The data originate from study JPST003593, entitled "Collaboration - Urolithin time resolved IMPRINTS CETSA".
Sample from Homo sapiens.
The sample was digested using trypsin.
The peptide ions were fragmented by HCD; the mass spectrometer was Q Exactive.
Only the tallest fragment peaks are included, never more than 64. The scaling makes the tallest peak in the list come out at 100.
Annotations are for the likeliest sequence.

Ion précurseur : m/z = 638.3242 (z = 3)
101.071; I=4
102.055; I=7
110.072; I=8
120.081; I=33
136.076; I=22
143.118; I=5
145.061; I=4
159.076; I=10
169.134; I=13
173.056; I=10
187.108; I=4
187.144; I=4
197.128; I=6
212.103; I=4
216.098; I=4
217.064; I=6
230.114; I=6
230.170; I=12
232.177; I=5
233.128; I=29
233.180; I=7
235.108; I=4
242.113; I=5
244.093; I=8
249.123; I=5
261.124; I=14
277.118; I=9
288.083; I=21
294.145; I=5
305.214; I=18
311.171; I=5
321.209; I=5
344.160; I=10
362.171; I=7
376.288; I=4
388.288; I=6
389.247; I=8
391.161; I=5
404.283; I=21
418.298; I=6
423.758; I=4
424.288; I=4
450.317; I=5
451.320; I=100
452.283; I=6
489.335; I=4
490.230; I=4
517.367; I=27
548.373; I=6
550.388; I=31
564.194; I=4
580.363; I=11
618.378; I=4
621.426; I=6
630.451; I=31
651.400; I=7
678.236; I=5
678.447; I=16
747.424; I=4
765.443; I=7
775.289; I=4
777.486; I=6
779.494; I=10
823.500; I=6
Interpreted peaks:
451.320,y(1) +K(+304.21)
550.388,y(2) +V
621.426,y(3) +A
678.447,y(4) +G
779.494,y(5) +T
173.056,b(2) +DG
288.083,b(3) +D
564.194,b(5) +FE
678.236,b(6) +N
775.289,b(7) +P
145.061,a(2)
212.103,int TGA-H2O
230.114,int TGA
311.171,int NPV
344.160,int PYT-H2O
362.171,int PYT
391.161,int FEN
490.230,int PYTGA
102.055,imm(E)
120.081,imm(F)
136.076,imm(Y)
305.214,tag ion
Top hit: DGDFENPVPYTGAVK(+304.21)
Probability: 0.99
Alternative assignments: none in contention
Modifications: a TMTpro tag on K15; Matched intensity: 49%; Bonds covered: 10 of 14; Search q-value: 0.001; Protein match: Endoplasmic reticulum resident protein 29 (ERP29, P30040); Location: 123-137; Taxon: Homo sapiens; Measured neutral mass: 1911.951 Da; Order not shown by the fragments: D1-G2, F4-E5, V8-Y10